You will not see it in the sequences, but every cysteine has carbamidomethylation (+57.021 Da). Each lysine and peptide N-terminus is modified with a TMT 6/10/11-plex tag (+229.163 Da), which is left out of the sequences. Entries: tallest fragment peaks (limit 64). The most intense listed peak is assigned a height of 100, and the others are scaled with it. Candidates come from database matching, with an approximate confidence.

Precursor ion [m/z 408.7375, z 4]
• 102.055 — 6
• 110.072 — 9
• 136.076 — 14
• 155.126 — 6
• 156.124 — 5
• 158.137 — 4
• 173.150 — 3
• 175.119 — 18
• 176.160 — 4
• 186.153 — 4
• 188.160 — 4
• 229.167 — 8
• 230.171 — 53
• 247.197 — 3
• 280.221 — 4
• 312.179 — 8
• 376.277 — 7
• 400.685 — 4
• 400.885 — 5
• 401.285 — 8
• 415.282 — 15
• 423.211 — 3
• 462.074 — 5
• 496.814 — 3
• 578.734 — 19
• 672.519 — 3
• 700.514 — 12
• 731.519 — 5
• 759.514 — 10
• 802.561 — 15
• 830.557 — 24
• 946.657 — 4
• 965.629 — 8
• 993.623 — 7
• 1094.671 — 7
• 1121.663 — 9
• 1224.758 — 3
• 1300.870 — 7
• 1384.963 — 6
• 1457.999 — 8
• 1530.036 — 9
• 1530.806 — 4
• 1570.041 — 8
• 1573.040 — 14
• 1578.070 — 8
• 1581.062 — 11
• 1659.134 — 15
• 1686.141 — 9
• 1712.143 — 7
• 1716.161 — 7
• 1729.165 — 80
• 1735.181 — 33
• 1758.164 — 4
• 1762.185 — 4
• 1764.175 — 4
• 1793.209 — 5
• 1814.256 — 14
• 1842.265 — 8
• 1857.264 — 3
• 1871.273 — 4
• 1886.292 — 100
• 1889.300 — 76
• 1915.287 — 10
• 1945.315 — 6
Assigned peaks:
m/z 175.12: y1 +R
m/z 312.18: y2 +H
m/z 700.51: b2 +LK
m/z 415.28: b3++ +E
m/z 496.81: b4++ +Y
m/z 1121.66: b5 +E
m/z 423.21: y3-NH3
m/z 672.52: a2
m/z 102.06: imm. E
m/z 110.07: imm. H
m/z 136.08: imm. Y
m/z 230.17: whole tag
Proposed sequence: LKEYEAQHR [probable]
Modified residues: only the fixed ones | Formula: C67[13C]8H120N18[15N]2O20 | Monoisotopic mass: 1630.9197 Da | Bond coverage: 6 of 8 | Residues whose order the peaks leave open: L1-K2, A6-Q7

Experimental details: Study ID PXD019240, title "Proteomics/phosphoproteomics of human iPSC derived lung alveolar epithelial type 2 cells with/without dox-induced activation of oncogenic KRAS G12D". The sample under study is from Homo sapiens. Cleavage enzyme: trypsin. The mass spectrometer used for acquisition was Q Exactive HF-X. Fragment m/z values are singly charged equivalents where a charge could be assigned, and as recorded otherwise.